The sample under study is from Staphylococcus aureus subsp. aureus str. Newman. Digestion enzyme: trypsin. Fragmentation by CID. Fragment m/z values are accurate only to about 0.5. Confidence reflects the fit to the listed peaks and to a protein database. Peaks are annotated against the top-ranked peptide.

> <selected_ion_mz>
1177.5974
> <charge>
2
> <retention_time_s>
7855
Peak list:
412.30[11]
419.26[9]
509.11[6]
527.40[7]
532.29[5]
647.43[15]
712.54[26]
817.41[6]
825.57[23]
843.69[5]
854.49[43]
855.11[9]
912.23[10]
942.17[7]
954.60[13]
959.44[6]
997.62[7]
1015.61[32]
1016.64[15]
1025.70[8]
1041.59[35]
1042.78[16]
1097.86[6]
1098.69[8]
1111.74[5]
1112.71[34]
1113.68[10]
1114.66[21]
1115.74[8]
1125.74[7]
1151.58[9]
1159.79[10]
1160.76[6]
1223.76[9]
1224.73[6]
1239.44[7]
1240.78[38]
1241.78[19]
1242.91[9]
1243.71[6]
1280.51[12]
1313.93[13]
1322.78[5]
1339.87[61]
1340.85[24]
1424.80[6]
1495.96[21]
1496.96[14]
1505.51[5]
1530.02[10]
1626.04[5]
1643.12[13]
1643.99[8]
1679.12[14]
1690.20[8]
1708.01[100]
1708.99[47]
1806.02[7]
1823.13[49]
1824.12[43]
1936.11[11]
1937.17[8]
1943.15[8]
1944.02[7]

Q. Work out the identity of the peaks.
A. y17 = 1708.01 | y13 = 1339.87 | y18 = 1823.13 | y17 13C = 1708.99 | y17^2+ = 854.49 | y18 13C = 1824.12 | y12 = 1240.78 | y10 = 1041.59 | y11 = 1112.71 | b10 = 1015.61 | y7 = 712.54 | y13 13C = 1340.85 | y8 = 825.57 | b11 = 1114.66 | y15 = 1495.96 | y12 13C = 1241.78 | y10 13C = 1042.78 | b10 13C = 1016.64 | b6 = 647.43 | y15 13C = 1496.96 | y9 = 954.60 | b16 = 1643.12 | b13 = 1313.93 | y19 = 1936.11 | y4 = 412.30 | b15 = 1530.02 | y18^2+ = 912.23 | y11 13C = 1113.68 | y12-NH3 = 1223.76 | b4 = 419.26 | y19 13C = 1937.17 | b16 13C = 1643.99 | b19 = 1943.15 | y21^2+ = 1098.69 | b11 13C = 1115.74 | y5 = 527.40 | y18-NH3 = 1806.02 | b19 13C = 1944.02 | b10-H2O = 997.62 | b16-NH3 = 1626.04 | y13-NH3 = 1322.78

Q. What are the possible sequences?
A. GTFIIDPDGVVQASEINADGIGR[Label:13C(6)15N(4)], probability 0.99

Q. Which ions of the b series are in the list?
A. b4, b6, b10, b11, b13, b15, b16 and b19.